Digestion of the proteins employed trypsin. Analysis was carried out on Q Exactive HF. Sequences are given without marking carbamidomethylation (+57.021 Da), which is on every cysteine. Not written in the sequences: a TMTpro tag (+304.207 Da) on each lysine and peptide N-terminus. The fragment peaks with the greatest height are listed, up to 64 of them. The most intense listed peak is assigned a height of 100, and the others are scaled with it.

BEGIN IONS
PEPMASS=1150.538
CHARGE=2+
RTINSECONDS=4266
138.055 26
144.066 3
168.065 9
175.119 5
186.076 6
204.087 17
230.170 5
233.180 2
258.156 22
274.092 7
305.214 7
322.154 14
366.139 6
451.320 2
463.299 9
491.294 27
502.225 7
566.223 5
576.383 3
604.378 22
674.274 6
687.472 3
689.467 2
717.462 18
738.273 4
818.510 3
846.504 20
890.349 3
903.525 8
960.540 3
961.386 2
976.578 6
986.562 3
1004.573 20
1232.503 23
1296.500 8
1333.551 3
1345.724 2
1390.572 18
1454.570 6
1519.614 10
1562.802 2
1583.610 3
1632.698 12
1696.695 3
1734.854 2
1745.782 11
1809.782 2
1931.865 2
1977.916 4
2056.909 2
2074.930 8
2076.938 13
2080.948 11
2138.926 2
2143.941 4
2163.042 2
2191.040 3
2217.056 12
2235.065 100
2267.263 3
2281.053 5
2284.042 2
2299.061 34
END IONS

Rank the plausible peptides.
WLLEGTPSSASEGDEDM[Oxidation]R
Confidence: almost certain

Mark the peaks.
175.12: y1 | 322.15: y2 | 566.22: y4 | 738.27: y6 | 1296.50: y12 | 1454.57: y14 | 1583.61: y15 | 1696.70: y16 | 1809.78: y17 | 491.29: b1 | 604.38: b2 | 717.46: b3 | 846.50: b4 | 903.53: b5 | 1004.57: b6 | 1562.80: b12 | 1734.85: b14 | 258.16: y2-CH4SO | 502.23: y4-CH4SO | 674.27: y6-CH4SO | 890.35: y8-CH4SO | 961.39: y9-CH4SO | 1232.50: y12-CH4SO | 1333.55: y13-CH4SO | 1390.57: y14-CH4SO | 1519.61: y15-CH4SO | 1632.70: y16-CH4SO | 1745.78: y17-CH4SO | 986.56: b6-H2O | 463.30: a1 | 576.38: a2 | 689.47: a3 | 818.51: a4 | 976.58: a6 | 305.21: whole tag

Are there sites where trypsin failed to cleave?
None.